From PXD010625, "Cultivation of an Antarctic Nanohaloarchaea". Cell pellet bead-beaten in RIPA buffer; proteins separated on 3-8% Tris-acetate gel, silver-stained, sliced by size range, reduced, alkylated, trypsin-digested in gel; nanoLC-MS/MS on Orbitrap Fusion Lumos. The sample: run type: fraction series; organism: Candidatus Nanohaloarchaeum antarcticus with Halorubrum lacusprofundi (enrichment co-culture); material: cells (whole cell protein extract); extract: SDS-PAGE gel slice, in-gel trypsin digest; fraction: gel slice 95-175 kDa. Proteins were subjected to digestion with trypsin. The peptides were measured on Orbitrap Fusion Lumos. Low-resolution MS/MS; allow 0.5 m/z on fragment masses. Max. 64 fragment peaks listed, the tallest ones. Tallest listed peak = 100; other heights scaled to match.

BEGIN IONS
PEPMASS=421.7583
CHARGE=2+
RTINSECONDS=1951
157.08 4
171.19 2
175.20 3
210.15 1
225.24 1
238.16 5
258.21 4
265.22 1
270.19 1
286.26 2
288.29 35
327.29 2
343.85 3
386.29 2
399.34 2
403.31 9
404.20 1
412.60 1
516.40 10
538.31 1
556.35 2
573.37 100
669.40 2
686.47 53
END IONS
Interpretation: GVIGIDLR
Confidence: secure
Elemental formula: C37H67N11O11 | Cleavages seen: 6 of 7 | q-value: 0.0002 | Measured neutral mass: 841.502 Da | Residues the ladder does not order: G1-V2
Peak labels:
y1+: 175.20
y2+: 288.29
b4+: 327.29
y6++: 343.85
y3+: 403.31
y3+ M+1: 404.20
y4+: 516.40
y5-NH3+: 556.35
y5+: 573.37
y6+: 686.47